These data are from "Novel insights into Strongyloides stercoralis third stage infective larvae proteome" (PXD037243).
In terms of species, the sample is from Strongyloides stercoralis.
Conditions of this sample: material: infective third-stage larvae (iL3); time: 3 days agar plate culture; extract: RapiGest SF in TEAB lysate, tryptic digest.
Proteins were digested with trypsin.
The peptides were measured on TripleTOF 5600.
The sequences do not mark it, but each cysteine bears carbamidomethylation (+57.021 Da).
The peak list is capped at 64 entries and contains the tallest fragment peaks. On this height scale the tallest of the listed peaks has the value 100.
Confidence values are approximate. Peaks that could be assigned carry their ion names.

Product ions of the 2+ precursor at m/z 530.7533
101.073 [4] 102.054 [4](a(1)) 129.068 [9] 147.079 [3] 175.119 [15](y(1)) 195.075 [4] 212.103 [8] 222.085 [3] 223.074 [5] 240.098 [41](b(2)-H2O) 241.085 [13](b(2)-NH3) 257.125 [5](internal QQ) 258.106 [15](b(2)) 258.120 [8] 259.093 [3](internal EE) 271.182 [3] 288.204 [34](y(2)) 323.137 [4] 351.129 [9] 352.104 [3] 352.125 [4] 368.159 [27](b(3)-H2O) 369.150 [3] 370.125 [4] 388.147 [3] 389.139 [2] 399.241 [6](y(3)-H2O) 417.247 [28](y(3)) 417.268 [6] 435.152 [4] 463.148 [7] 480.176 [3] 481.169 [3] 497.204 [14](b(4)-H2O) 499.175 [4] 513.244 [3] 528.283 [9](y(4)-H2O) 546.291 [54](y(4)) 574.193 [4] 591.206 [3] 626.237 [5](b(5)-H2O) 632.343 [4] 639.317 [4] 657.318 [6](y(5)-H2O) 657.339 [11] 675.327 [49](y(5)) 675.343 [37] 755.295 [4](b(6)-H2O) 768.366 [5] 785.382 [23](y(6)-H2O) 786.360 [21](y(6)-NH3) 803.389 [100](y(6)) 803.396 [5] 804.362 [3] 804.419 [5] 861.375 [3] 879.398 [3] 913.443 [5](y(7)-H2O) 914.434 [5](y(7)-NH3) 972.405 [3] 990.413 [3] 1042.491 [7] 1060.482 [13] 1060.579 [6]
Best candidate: EQQEEEIR - 99%
Mods: none
Error: +8.3 ppm
Share of listed intensity explained: 68%
Bond coverage: 6 of 7
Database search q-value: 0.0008
Precursor neutral mass: 1059.492 Da
Order not fixed by the main ion series: E1-Q2